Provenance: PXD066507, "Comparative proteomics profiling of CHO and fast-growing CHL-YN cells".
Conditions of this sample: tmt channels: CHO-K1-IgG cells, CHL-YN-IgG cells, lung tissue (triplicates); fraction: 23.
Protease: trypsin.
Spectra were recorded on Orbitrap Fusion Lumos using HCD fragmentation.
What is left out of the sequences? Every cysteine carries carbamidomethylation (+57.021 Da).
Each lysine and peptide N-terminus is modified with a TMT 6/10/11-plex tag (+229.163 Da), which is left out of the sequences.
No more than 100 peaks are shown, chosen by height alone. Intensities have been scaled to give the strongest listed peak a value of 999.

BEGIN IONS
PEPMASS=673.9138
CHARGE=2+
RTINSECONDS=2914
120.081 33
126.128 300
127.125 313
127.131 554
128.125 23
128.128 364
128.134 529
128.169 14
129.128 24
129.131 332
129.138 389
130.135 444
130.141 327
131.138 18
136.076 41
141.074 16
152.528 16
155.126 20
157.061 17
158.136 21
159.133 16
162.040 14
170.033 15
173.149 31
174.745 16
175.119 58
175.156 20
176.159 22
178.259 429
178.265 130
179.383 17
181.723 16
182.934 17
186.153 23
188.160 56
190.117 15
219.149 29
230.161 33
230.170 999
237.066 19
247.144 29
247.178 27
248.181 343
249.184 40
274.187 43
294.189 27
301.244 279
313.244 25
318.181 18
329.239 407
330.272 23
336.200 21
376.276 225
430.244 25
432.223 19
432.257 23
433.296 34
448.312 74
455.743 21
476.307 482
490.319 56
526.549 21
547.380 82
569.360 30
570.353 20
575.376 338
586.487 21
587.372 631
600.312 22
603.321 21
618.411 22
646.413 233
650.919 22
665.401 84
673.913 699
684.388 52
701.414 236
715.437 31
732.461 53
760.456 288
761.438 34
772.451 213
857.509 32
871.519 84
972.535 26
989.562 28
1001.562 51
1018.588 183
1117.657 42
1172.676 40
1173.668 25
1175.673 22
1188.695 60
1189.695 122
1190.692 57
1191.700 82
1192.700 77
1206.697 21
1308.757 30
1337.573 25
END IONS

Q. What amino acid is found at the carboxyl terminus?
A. Lysine [K].

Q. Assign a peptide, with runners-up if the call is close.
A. VFVANPNK
Confidence: very high

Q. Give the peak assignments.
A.
* 230.170 = intact tag
* 673.913 = precursor(2+)
* 587.372 = y3
* 127.131 = reporter ion
* 128.134 = reporter ion
* 476.307 = b2
* 130.135 = reporter ion
* 329.239 = b1
* 129.138 = reporter ion
* 128.128 = reporter ion
* 575.376 = b3
* 129.131 = reporter ion
* 130.141 = reporter ion
* 127.125 = reporter ion
* 126.128 = reporter ion
* 760.456 = b5
* 301.244 = a1
* 701.414 = y4
* 646.413 = b4
* 376.276 = y1
* 772.451 = y5
* 1018.588 = y7
* 871.519 = y6
* 665.401 = precursor-NH3(2+)
* 547.380 = a3
* 448.312 = a2
* 490.319 = y2
* 732.461 = a5
* 684.388 = y4-NH3
* 1001.562 = y7-NH3
* 120.081 = immonium F
* 857.509 = b6
* 569.360 = y3-H2O
* 247.144 = int FV
* 219.149 = int FV-CO
* 129.128 = reporter ion
* 128.125 = reporter ion
* 432.223 = int FVAN
* 318.181 = int FVA
* 131.138 = reporter ion

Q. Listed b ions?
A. b1, b2, b3, b4, b5 and b6.

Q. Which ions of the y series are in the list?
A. y1, y2, y3, y4, y5, y6 and y7.